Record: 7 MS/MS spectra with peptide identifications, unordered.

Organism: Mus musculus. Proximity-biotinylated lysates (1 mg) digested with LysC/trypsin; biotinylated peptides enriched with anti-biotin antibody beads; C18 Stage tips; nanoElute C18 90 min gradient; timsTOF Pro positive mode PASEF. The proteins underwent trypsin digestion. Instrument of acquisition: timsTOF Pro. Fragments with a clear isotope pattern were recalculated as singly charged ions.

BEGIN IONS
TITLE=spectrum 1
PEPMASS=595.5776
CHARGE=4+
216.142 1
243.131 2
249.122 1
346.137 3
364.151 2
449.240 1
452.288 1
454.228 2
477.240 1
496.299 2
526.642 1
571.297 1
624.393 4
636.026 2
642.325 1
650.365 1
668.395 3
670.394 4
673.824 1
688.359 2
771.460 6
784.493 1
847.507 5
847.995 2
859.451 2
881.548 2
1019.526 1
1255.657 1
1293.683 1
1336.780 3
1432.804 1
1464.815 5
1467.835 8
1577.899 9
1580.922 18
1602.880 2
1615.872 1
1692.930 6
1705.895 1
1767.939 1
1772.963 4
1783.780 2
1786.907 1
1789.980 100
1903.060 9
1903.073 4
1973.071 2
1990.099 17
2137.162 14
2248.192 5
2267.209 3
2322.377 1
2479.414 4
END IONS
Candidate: IEFSLPDLEGRTHIFKIHAR
Posterior probability: 0.99
Calculated mass: 2378.2859 Da | Precursor error: -1.9 ppm | Backbone bonds with an ion: 11 of 19 | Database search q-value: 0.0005 | Observed mass: 2378.281 Da
Peak annotations: [(243.131, "b2"), (346.137, "internal-EFS-H2O"), (364.151, "internal-EFS"), (496.299, "y4"), (526.642, "y13^3"), (624.393, "y5"), (668.395, "y11^2"), (771.460, "y6"), (1464.815, "y12"), (1577.899, "y13"), (1692.930, "y14"), (1772.963, "y15-NH3"), (1789.980, "y15"), (1903.060, "y16"), (1973.071, "y17-NH3"), (1990.099, "y17"), (2137.162, "y18"), (2248.192, "y19-H2O")]

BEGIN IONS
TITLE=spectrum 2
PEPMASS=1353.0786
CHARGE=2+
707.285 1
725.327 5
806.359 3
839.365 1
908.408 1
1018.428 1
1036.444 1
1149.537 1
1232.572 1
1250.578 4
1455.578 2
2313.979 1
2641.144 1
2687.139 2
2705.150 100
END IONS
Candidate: EVYEGEVTELTPC(cam)ETENPM(ox)GGYGK
Posterior probability: 0.90
Calculated mass: 2704.1520 Da | Precursor error: -3.5 ppm | Backbone bonds with an ion: 8 of 23 | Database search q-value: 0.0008 | Observed mass: 2704.143 Da
Peak annotations: [(707.285, "b6"), (725.327, "y7"), (806.359, "b7"), (839.365, "y8"), (1018.428, "b9-H2O"), (1036.444, "b9"), (1149.537, "b10"), (1232.572, "b11-H2O"), (1250.578, "b11"), (1455.578, "y13"), (2313.979, "y21"), (2705.150, "precursor")]

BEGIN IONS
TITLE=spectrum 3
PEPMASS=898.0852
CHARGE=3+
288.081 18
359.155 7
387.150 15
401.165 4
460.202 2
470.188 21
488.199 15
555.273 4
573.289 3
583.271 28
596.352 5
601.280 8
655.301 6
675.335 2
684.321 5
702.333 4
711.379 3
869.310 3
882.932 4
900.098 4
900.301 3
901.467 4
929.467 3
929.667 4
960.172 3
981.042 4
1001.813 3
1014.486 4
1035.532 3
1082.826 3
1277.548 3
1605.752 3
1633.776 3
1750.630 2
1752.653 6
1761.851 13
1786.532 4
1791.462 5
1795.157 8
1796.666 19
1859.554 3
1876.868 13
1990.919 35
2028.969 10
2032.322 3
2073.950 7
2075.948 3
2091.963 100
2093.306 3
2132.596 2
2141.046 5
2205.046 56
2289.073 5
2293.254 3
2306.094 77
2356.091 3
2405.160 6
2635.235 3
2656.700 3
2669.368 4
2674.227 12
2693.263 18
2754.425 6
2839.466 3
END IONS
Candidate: DGDVTITNDGATILSM(ox)M(ox)DVDHQIAK
Posterior probability: 0.90
Calculated mass: 2691.2368 Da | Precursor error: -1.1 ppm | Backbone bonds with an ion: 10 of 24 | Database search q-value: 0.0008 | Observed mass: 2691.234 Da
Peak annotations: [(288.081, "b3"), (359.155, "a4"), (387.150, "b4"), (460.202, "a5"), (470.188, "b5-H2O"), (488.199, "b5"), (573.289, "a6"), (583.271, "b6-H2O"), (596.352, "y5"), (601.280, "b6"), (684.321, "b7-H2O"), (702.333, "b7"), (711.379, "y6"), (1633.776, "y14"), (1761.851, "y16"), (1876.868, "y17"), (1990.919, "y18"), (2073.950, "y19-H2O"), (2091.963, "y19"), (2141.046, "y20-CH4SO"), (2205.046, "y20"), (2289.073, "y21-NH3"), (2306.094, "y21"), (2405.160, "y22")]

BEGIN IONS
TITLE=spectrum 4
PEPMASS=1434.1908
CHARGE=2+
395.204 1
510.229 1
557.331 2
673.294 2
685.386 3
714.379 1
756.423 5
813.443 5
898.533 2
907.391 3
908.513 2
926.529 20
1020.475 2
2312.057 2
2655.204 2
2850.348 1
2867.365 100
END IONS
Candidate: VISTGVQAGIPM(ox)PC(cam)FTTALSFYDGYR
Posterior probability: 0.90
Calculated mass: 2866.3670 Da | Precursor error: +0.0 ppm | Backbone bonds with an ion: 11 of 25 | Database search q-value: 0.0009 | Observed mass: 2866.367 Da
Peak annotations: [(395.204, "y3"), (510.229, "y4"), (557.331, "b6"), (673.294, "y5"), (685.386, "b7"), (756.423, "b8"), (813.443, "b9"), (898.533, "a10"), (907.391, "y7"), (908.513, "b10-H2O"), (926.529, "b10"), (1020.475, "y8"), (2655.204, "y24"), (2867.365, "precursor")]

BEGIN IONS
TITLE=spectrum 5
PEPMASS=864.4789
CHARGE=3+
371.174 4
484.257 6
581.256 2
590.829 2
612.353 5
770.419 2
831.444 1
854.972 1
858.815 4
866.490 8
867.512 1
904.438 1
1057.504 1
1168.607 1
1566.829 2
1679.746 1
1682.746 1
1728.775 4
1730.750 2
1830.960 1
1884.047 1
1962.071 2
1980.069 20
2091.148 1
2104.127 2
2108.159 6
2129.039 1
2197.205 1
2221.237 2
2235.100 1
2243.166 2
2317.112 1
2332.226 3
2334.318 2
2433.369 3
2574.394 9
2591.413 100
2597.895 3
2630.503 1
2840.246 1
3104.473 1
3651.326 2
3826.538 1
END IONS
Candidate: C(cam)PLLKPWALTFSYGRALQASALK
Posterior probability: 0.90
Calculated mass: 2590.4094 Da | Precursor error: +2.1 ppm | Backbone bonds with an ion: 6 of 22 | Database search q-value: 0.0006 | Observed mass: 2590.415 Da
Peak annotations: [(371.174, "b3"), (484.257, "b4"), (590.829, "b10^2"), (612.353, "b5"), (1962.071, "y18-H2O"), (1980.069, "y18"), (2091.148, "y19-NH3"), (2108.159, "y19"), (2221.237, "y20"), (2243.166, "b20-H2O"), (2332.226, "b21"), (2334.318, "y21"), (2591.413, "precursor")]

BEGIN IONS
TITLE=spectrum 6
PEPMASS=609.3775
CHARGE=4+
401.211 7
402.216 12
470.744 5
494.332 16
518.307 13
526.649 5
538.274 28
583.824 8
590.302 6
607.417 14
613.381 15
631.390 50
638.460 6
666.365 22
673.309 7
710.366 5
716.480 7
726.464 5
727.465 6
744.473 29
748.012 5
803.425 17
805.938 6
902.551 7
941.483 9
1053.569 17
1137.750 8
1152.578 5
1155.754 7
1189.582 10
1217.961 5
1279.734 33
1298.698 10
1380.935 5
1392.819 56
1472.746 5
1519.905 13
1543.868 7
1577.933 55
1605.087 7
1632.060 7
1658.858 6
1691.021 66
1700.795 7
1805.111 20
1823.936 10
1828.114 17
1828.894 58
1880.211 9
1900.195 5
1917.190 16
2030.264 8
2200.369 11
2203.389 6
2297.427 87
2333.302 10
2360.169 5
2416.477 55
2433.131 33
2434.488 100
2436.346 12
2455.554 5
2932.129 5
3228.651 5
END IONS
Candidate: HPGLLLILGKLILLHHKHPER
Posterior probability: 0.99
Calculated mass: 2433.4849 Da | Precursor error: -1.6 ppm | Backbone bonds with an ion: 16 of 20 | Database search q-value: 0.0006 | Observed mass: 2433.481 Da
Peak annotations: [(401.211, "y3"), (402.216, "y6^2"), (470.744, "y7^2"), (494.332, "internal-PGLLL"), (518.307, "b5"), (526.649, "y13^3"), (538.274, "y4"), (583.824, "y9^2"), (607.417, "internal-PGLLLI"), (613.381, "b6-H2O"), (631.390, "b6"), (666.365, "y5"), (716.480, "a7"), (726.464, "b7-H2O"), (744.473, "b7"), (748.012, "b14^2"), (803.425, "y6"), (902.551, "y15^2"), (1053.569, "y8"), (1137.750, "b11-H2O"), (1155.754, "b11"), (1279.734, "y10"), (1392.819, "y11"), (1577.933, "y13"), (1632.060, "b15"), (1691.021, "y14"), (1880.211, "b17-NH3"), (1917.190, "y16"), (2030.264, "y17"), (2200.369, "y19"), (2297.427, "y20"), (2434.488, "precursor")]

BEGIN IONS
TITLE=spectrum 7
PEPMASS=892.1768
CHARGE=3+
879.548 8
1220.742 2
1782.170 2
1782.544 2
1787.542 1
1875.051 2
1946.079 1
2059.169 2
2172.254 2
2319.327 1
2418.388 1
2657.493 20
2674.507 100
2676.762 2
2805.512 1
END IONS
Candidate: QQVFILAATNRPDIIDPAILRPGR
Posterior probability: 0.90
Calculated mass: 2673.5079 Da | Precursor error: +0.3 ppm | Backbone bonds with an ion: 8 of 23 | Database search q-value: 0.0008 | Observed mass: 2673.509 Da
Peak annotations: [(879.548, "y8"), (1220.742, "y11"), (1875.051, "y17"), (1946.079, "y18"), (2059.169, "y19"), (2172.254, "y20"), (2319.327, "y21"), (2418.388, "y22"), (2674.507, "precursor")]